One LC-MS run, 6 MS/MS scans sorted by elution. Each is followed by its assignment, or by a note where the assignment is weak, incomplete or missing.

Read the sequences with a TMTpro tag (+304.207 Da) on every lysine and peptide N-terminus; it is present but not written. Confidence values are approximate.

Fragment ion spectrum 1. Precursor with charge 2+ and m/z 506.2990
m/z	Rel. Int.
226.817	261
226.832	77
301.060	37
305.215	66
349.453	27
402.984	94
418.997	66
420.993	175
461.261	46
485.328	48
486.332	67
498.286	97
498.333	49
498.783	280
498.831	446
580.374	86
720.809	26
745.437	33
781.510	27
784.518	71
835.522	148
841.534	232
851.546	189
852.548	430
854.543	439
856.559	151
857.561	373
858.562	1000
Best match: no reliable match

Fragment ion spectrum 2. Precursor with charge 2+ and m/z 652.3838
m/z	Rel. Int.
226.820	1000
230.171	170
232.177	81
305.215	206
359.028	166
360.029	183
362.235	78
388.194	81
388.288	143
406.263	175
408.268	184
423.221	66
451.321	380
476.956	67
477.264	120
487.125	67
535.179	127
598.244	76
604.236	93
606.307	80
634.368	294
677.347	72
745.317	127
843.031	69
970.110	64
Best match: unassigned

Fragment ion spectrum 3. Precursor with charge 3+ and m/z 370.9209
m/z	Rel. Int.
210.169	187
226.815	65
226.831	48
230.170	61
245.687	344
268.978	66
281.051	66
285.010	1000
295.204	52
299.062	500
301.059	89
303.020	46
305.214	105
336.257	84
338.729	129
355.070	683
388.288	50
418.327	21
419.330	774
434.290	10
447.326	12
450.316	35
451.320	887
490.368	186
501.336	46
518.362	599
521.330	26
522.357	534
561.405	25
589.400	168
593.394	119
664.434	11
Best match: unknown

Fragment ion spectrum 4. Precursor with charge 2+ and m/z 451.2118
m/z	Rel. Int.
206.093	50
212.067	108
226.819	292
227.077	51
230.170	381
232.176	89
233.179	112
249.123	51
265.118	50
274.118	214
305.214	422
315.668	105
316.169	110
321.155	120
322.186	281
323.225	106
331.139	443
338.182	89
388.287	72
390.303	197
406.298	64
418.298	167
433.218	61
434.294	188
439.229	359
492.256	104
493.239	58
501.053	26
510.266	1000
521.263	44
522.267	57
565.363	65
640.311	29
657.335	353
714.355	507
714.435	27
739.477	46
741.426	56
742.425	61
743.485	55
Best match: unassigned

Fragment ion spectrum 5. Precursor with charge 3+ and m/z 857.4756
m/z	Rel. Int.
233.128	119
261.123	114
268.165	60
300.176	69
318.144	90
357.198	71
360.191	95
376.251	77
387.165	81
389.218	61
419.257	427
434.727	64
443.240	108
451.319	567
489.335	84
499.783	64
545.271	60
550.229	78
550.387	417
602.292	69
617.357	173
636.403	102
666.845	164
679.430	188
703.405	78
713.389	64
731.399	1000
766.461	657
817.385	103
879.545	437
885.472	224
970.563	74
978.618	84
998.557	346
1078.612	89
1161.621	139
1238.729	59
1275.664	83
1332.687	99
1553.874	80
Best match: NPTNPGLYNGPYVISEVK
Posterior probability: 0.98
Precursor error: +0.5 ppm; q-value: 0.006; Taxon: Bdellovibrio bacteriovorus; Stretches of unproven order: P2-T3, P5-G6, P11-Y12
Peaks accounted for: internal PY-CO (233.128), internal PY (261.123), internal PGL (268.165), internal GPY (318.144), internal PYV (360.191), b1 (419.257), y1 (451.319), internal PGLYN (545.271), y2 (550.387), internal PGLYNG (602.292), b3 (617.357), y3 (679.430), a4 (703.405), b4-H2O (713.389), b4 (731.399), y4 (766.461), y5 (879.545), b6 (885.472), a7 (970.563), y6 (978.618), b7 (998.557), b8 (1161.621), y8 (1238.729), b9 (1275.664), b10 (1332.687)

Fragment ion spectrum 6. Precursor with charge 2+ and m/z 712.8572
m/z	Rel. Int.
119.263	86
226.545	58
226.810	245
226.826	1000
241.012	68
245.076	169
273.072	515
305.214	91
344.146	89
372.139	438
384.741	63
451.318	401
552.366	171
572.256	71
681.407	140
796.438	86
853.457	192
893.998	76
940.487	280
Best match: not identified

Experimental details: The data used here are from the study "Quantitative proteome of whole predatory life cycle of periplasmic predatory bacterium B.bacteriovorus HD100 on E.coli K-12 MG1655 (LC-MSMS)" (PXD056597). The material is from Bdellovibrio bacteriovorus HD100. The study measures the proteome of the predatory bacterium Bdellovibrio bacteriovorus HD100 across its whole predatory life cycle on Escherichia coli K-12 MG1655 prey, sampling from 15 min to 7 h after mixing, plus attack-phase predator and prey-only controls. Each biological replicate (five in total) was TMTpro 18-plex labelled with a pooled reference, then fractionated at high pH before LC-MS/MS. Sample conditions: strain: HD100 and K-12 MG1655; material: cell pellet; genotype: wild type; medium: Ca/HEPES buffer. The proteins underwent trypsin digestion. Instrument | Orbitrap Fusion Lumos.